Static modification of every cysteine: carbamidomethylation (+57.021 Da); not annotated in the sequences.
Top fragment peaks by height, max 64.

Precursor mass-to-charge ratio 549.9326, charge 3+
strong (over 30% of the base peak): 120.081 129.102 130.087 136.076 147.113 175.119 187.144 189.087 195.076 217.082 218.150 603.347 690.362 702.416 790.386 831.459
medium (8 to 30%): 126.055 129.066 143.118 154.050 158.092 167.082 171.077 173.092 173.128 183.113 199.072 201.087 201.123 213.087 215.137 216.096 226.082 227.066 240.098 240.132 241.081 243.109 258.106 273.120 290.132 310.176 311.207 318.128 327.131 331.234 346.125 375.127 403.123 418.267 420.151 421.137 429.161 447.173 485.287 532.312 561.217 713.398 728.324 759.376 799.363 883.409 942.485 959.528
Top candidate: SEETNQQEVANSLAK
Conf.: very high, 99%
Modifications: none | Chemical formula: C66H110N20O29 | Calculated mass: 1646.7748 Da | Precursor mass error: +0.7 ppm | Explained intensity: 46% | Backbone bonds with an ion: 12 of 14 | Species: Homo sapiens | Observed mass: 1646.776 Da
Peak annotations: y_1-H2O 129.102, y_1-NH3 130.087, y_1 147.113, a_2 189.087, b_2-H2O 199.072, y_2-NH3 201.123, b_2 217.082, y_2 218.150, internal ANS 273.120, a_3 318.128, y_3 331.234, b_3 346.125, y_4 418.267, b_4-H2O 429.161, b_4 447.173, y_5 532.312, b_5 561.217, y_6 603.347, y_7 702.416, y_8 831.459, y_9-NH3 942.485

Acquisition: Sample species: Homo sapiens. Experimental condition: material: cell line; strain: OVCAR3. The digestion used trypsin. Note that fragmentation was by HCD.